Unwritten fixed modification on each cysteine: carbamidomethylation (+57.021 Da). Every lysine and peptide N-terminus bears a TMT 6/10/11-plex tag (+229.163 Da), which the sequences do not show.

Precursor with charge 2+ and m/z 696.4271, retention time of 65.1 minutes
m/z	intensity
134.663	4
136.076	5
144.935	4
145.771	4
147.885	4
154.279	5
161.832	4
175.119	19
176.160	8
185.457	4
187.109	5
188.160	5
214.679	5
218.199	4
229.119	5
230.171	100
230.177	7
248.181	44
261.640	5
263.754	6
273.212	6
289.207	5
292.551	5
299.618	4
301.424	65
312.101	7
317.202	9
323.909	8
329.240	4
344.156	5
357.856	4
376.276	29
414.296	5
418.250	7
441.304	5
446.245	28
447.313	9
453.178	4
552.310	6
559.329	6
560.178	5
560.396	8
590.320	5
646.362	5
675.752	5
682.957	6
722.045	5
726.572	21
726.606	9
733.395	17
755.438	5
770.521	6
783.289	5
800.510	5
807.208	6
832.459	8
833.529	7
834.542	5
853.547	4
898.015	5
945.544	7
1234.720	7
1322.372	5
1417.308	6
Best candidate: SEISSVLAK
Confidence: good, 90%
Molecular formula: C56[13C]8H112N12[15N]2O19
Calculated mass: 1390.8437 Da
Precursor mass error: -2.9 ppm
Matched intensity: 39%
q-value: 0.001
From protein: ATP-dependent DNA helicase DDX31 (Ddx31, Q6NZQ2)
Location: 25-33
Organism: Mus musculus
Matched peaks: 230.171 -> whole tag | 289.207 -> a1 | 317.202 -> b1 | 376.276 -> y1 | 418.250 -> a2 | 446.245 -> b2 | 447.313 -> y2 | 559.329 -> b3 | 560.396 -> y3 | 646.362 -> b4 | 733.395 -> b5 | 832.459 -> b6 | 833.529 -> y6 | 945.544 -> b7

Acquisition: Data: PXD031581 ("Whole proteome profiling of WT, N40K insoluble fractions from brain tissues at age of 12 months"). Organism(s): Mus musculus. The proteins were cleaved with trypsin. For these measurements the instrument was Q Exactive HF and fragmentation was done by HCD.